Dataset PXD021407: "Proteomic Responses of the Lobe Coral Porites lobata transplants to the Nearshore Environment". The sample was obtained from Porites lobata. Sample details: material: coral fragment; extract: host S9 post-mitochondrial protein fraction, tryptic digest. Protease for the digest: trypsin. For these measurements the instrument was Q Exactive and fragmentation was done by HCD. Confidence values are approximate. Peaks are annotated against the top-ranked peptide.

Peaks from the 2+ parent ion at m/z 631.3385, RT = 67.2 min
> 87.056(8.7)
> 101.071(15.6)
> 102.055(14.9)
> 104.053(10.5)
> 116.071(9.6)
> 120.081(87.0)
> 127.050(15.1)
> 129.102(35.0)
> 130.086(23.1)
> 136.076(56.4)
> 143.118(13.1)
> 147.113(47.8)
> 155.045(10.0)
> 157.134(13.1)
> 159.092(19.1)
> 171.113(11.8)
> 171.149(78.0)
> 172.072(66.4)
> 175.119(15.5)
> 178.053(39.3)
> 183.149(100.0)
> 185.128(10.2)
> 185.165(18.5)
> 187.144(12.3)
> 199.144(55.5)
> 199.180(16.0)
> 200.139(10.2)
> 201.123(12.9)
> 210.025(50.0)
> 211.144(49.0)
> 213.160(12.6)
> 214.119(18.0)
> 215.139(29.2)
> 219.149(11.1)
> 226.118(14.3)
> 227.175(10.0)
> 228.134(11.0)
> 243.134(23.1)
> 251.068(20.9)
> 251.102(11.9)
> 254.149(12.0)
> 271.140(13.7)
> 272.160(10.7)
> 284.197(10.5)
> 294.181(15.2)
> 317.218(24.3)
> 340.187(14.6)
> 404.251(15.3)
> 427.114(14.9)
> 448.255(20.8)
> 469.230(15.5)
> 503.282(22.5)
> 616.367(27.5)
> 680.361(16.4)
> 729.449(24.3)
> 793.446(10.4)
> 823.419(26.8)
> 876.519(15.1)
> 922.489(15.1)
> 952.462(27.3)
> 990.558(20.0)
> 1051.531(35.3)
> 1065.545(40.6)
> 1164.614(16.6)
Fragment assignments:
147.113 → y1
317.218 → y3
404.251 → y4
680.361 → y6
793.446 → y7
922.489 → y8
1051.531 → y9
1164.614 → y10
211.144 → b2
340.187 → b3
469.230 → b4
129.102 → y1-18
130.086 → y1-17
183.149 → a2
102.055 → immonium E
120.081 → immonium F
First choice: PLEEIFESAVK
Match confidence: 99%
Modified residues: none
Elemental formula: C58H92N12O19
Explained intensity: 34%
Protein: SGTA homodimerisation domain-containing protein (PLOB_00006125, A0ABN8QHD5)
Position in protein: 81-91
Taxon: Porites lobata
Measured neutral mass: 1260.662 Da
Stretches of unproven order: F6-E7, A9-V10